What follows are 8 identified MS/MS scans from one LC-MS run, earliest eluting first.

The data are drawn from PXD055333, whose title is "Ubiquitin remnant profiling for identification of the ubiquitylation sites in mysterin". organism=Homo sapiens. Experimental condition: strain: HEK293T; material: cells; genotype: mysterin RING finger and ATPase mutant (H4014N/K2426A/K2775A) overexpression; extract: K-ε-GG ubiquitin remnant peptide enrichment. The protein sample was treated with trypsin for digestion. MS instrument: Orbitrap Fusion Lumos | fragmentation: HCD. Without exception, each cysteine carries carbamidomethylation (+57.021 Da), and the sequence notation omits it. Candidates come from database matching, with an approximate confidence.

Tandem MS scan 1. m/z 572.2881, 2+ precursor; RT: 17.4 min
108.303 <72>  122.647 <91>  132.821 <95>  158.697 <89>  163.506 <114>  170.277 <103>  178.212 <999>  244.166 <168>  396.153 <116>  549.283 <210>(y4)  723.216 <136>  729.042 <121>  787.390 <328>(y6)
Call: NK(+114.04)THTLCR
Posterior probability: 0.90
Protein's organism: Homo sapiens
Residues the ladder does not order: N1-K2, T3-H4, T5-R8

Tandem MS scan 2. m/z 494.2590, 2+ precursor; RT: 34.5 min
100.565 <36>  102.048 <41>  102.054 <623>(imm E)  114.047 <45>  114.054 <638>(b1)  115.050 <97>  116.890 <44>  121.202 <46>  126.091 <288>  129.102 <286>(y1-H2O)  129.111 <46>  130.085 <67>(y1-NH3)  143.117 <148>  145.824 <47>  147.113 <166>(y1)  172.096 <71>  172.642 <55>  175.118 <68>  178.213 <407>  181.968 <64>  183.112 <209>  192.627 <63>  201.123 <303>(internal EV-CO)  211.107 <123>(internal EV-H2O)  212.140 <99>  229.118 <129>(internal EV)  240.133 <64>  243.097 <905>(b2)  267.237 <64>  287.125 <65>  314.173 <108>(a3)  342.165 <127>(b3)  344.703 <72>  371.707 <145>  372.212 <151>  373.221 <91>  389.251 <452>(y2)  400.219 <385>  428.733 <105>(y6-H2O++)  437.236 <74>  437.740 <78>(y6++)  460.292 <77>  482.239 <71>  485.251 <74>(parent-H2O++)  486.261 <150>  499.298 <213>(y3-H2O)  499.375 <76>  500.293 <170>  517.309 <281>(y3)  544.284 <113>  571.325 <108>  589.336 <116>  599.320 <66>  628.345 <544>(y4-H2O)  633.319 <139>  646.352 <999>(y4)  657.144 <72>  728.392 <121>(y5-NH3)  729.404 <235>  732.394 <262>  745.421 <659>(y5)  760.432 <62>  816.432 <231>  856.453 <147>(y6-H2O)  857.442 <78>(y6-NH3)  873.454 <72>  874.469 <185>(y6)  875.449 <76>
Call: (+42.01)-AEVEQK(+114.04)K
Posterior probability: 0.99
Protein's organism: Homo sapiens
Residues the ladder does not order: none

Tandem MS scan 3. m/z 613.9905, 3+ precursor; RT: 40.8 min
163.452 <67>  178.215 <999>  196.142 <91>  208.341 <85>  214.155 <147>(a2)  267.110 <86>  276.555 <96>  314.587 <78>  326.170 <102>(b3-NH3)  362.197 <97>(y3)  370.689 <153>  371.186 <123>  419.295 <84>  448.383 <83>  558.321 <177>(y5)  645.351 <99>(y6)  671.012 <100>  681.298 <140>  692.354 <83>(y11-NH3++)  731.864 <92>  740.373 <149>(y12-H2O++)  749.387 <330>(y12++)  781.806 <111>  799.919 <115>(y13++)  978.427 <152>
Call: QITPQQQEK(+114.04)SPVNTK
Posterior probability: 0.90
Protein's organism: Homo sapiens
Residues the ladder does not order: Q1-I2, P4-K9, P11-V12, N13-K15

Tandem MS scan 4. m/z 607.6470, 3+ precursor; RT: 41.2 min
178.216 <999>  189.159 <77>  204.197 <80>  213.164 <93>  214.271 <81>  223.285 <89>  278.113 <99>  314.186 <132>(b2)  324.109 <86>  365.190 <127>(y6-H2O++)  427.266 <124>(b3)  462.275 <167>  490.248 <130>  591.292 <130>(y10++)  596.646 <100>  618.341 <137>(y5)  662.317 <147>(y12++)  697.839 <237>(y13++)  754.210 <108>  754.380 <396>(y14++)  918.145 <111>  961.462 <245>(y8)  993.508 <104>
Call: K(+114.04)ALAAAGYDVEKNNSR
Posterior probability: 0.90
Residues the ladder does not order: K1-A2, G7-Y8, D9-E11, K12-R16

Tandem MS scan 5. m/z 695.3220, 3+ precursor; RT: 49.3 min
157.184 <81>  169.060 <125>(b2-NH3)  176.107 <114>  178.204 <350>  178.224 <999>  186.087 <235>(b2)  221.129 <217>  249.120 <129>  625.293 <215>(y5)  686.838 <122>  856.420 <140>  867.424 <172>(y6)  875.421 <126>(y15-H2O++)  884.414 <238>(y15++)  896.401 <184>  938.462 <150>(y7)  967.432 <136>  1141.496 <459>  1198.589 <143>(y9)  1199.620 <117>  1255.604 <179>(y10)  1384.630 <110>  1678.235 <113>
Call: GQMGPTEQGPYAK(+114.04)TYEGR
Posterior probability: 0.90
Protein's organism: Homo sapiens
Residues the ladder does not order: G1-Q2, G4-Q8, P10-Y11, T14-R18

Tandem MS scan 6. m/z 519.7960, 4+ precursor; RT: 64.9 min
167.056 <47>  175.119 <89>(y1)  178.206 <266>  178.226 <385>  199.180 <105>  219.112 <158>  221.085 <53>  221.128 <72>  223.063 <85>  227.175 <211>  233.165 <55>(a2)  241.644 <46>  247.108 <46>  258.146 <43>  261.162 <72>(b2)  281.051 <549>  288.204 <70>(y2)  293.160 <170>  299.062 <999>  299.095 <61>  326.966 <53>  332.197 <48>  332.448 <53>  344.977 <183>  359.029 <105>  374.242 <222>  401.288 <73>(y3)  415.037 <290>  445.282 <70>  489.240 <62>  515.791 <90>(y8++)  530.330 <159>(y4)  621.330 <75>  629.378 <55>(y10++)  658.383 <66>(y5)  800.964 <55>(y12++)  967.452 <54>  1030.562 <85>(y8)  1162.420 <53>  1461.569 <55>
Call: IFTNTK(+114.04)VKPQFQEILR
Posterior probability: 0.85
Alternative assignments: IFTNTKVK(+114.04)PQFQEILR, 0.15
These differ only in where the modification sits.
Protein's organism: Homo sapiens
Residues the ladder does not order: I1-F2, T3-N4, T5-K6, V7-K8, P9-F11

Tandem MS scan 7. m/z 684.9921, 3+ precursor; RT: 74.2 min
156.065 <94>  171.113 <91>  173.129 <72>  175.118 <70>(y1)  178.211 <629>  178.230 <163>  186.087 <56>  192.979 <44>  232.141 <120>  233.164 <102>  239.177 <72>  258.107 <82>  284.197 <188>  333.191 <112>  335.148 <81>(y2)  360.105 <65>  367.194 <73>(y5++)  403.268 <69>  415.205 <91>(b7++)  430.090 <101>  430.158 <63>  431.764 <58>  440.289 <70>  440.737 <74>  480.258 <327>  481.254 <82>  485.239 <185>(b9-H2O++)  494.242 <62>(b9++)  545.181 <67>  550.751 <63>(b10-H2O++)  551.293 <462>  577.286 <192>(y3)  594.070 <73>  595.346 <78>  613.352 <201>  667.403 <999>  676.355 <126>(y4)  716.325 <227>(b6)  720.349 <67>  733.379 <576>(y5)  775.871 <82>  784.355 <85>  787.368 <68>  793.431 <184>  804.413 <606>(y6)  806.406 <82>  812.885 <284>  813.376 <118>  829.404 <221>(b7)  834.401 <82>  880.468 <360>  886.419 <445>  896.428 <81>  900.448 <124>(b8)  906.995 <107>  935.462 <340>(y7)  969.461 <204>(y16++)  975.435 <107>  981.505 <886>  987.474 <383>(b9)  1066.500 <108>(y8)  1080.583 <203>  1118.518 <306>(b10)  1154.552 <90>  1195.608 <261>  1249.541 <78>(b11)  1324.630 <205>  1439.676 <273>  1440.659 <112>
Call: DSRDELLASMMAGVK(+114.04)CR
Posterior probability: 0.99
Protein's organism: Homo sapiens
Residues the ladder does not order: S2-L6

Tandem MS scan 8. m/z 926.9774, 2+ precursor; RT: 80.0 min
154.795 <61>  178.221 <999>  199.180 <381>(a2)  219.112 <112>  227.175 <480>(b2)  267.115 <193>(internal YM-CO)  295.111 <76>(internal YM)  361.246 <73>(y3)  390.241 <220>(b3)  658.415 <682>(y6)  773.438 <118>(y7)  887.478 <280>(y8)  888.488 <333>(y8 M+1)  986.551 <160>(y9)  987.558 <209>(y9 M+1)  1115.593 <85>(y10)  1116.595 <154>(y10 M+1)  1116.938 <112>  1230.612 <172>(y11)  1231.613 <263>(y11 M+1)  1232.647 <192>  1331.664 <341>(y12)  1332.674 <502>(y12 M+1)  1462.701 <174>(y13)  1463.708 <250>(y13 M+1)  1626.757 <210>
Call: ILYMTDEVNDPSLTIK via the M+1 peak
Posterior probability: 0.90
Residues the ladder does not order: P11-L13, T14-K16